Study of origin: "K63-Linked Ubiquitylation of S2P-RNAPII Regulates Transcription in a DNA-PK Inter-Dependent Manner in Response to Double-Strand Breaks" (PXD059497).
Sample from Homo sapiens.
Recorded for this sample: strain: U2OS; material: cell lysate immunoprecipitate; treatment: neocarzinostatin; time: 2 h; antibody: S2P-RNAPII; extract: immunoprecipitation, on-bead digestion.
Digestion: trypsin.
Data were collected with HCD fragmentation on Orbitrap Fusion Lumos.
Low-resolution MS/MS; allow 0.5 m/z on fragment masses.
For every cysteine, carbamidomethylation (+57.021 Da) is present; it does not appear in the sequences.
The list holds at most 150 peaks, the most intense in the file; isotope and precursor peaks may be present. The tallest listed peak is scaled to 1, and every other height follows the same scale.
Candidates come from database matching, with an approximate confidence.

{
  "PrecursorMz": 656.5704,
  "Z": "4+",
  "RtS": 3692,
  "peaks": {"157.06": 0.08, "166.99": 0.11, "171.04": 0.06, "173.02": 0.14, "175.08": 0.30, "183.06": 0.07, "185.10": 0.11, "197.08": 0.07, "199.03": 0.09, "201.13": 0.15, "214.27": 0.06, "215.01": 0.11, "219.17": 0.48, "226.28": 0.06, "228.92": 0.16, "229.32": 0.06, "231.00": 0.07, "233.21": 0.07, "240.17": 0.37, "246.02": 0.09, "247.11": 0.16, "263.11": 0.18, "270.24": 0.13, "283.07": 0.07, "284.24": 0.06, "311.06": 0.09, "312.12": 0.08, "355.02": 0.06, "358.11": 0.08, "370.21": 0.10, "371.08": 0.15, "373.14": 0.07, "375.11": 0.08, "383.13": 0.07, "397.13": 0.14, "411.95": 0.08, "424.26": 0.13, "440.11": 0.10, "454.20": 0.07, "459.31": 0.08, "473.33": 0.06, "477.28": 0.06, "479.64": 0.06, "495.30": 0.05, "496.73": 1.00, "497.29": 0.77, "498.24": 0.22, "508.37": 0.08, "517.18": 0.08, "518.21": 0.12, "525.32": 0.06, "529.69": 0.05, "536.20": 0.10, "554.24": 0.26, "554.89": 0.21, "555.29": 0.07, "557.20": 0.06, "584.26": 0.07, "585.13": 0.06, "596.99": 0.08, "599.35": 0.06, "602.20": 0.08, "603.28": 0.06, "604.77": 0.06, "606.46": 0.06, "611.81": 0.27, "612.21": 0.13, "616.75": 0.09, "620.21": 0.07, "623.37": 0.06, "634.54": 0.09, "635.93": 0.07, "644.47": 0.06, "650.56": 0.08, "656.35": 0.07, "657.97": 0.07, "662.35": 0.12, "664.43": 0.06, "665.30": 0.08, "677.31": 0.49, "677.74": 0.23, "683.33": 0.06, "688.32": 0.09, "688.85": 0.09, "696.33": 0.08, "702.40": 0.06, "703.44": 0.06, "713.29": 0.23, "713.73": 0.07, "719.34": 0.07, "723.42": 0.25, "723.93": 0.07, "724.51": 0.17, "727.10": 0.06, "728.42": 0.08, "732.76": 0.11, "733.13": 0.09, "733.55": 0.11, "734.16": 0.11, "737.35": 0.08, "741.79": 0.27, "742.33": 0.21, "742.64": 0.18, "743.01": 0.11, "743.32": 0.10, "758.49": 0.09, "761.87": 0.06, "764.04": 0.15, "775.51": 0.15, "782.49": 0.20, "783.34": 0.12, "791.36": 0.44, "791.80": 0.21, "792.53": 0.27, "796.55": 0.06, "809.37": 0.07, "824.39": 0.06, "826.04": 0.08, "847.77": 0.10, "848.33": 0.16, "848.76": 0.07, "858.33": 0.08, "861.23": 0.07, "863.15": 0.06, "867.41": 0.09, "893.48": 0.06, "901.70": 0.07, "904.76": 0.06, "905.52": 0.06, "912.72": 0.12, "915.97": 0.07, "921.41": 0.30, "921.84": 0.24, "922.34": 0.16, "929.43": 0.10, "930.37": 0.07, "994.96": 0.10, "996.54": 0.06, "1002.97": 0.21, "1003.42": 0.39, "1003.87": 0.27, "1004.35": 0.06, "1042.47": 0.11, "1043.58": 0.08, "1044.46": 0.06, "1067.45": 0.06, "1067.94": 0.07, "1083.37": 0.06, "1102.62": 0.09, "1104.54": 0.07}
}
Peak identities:
y1+ +R 175.08
y4+ +NHA 497.29
y6+ +PE 723.42
y8++ +LR 496.73
y10++ +DD 611.81
y11++ +M 677.31
y13++ +VE 791.36
y15++ +FL 921.41
y16++ +Y 1003.42
b2+ +VF 247.11
b6+ 782.49
b7+ +F 929.43
b8+ +L 1042.47
a2+ 219.17
y4+ iso1 498.24
b6+ iso1 783.34
b7+ iso1 930.37
b8+ iso1 1043.58
Leading candidate: VFDEKYFLVEMDDLRPENHAR
Estimated probability: 99%
Monoisotopic mass: 2622.2537 Da
Precursor error: -0.4 ppm
Explained intensity: 30%
Source protein: Scm-like with four MBT domains protein 1 (SFMBT1, Q9UHJ3)
Species: Homo sapiens